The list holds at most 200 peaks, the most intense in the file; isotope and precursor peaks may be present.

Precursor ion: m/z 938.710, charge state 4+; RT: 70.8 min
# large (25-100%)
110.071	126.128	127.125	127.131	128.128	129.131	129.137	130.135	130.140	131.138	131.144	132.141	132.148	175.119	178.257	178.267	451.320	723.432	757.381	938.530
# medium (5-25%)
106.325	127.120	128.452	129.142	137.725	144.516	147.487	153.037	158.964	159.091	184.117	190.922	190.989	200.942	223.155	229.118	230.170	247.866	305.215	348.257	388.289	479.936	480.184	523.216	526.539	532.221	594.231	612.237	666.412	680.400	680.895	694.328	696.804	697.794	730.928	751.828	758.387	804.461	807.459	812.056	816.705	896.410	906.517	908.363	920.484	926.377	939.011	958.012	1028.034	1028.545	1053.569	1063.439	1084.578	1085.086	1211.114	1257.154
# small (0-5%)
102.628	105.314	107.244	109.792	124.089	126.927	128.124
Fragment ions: 175.119 [y1 +R]; 757.381 [y6]; 680.400 [y9^2 +GLK[TMTpro]]; 730.928 [y10^2 +T]; 804.461 [y11^2 +F]; 958.012 [y13^2 +FC[Carbamidomethyl]]; 612.237 [b6]; 926.377 [b8 +WQ]; 1063.439 [b9 +H]; 532.221 [b9^2]; 696.804 [b12^2 +ITD]; 480.184 [b5-H2O]; 594.231 [b6-H2O]; 908.363 [b8-H2O]; 523.216 [b9-H2O^2]; 751.828 [b13-H2O^2]; 110.071 [immonium H]; 159.091 [immonium W]; 305.215 [tag ion]; 126.128 [tag reporter]; 127.120 [tag reporter]; 127.125 [tag reporter]; 127.131 [tag reporter]; 128.124 [tag reporter]; 128.128 [tag reporter]; 129.131 [tag reporter]; 129.137 [tag reporter]; 129.142 [tag reporter]; 130.135 [tag reporter]; 130.140 [tag reporter]; 131.138 [tag reporter]; 131.144 [tag reporter]; 132.141 [tag reporter]; 132.148 [tag reporter]; 680.895 [y9^2 M+1]; 758.387 [y6 M+1]
Proposed peptide: EGSSHNWQHITDQIGM[Oxidation]FC[Carbamidomethyl]FTGLK[TMTpro]PEQVER
Probability: 90%
Chemical formula: C157[13C]7H248N44[15N]2O51S2
Calculated mass: 3750.7844 Da
Matched intensity: 60%
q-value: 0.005
From protein: Aspartate aminotransferase, mitochondrial (Got2, P05202)
Taxon: Mus musculus
Order taken from the database: E1-N6, W7-Q8, I10-D12, Q13-M16, F17-C18, G21-K23, P24-E28

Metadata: Derived from Mus musculus. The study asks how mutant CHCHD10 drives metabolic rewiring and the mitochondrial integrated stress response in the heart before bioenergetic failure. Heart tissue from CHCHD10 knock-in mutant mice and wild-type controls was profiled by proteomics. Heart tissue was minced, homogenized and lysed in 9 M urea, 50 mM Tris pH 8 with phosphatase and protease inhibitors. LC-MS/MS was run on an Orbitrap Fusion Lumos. Sample details: material: heart. Protein digestion was performed with trypsin. Which instrument and fragmentation? Orbitrap Fusion Lumos and HCD.